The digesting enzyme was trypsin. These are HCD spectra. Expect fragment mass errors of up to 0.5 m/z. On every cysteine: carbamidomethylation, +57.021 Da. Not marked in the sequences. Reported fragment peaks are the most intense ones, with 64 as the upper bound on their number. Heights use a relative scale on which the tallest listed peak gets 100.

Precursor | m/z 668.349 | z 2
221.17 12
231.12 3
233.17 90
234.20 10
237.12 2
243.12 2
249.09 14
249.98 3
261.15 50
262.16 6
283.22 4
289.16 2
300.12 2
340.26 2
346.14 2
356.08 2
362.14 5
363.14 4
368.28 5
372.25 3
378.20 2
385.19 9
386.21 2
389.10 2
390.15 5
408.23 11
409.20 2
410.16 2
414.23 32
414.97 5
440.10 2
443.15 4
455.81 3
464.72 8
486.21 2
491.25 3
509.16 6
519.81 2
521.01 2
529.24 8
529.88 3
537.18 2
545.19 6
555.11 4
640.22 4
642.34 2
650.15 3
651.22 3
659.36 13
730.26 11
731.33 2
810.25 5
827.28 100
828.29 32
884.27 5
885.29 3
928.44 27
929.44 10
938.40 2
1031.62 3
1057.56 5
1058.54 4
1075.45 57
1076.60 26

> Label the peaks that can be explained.
827.28 -> y7; 233.17 -> a2; 1075.45 -> y9; 261.15 -> b2; 828.29 -> y7 isotope; 414.23 -> y7^2; 928.44 -> y8; 1076.60 -> y9 isotope; 408.23 -> b3; 730.26 -> y6; 929.44 -> y8 isotope; 385.19 -> y3; 464.72 -> y8^2; 545.19 -> y4; 509.16 -> b4; 810.25 -> y7-NH3; 390.15 -> b3-H2O; 491.25 -> b4-H2O; 731.33 -> y6 isotope; 243.12 -> b2-H2O; 409.20 -> b3 isotope; 386.21 -> y3 isotope

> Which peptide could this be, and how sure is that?
FIFTPANCPIR [secure, 99%]

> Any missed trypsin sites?
None were missed.

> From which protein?
HTH-type transcriptional regulator YtlI (ytlI, O35038), residues 190 to 200.

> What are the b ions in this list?
b2, b3 and b4.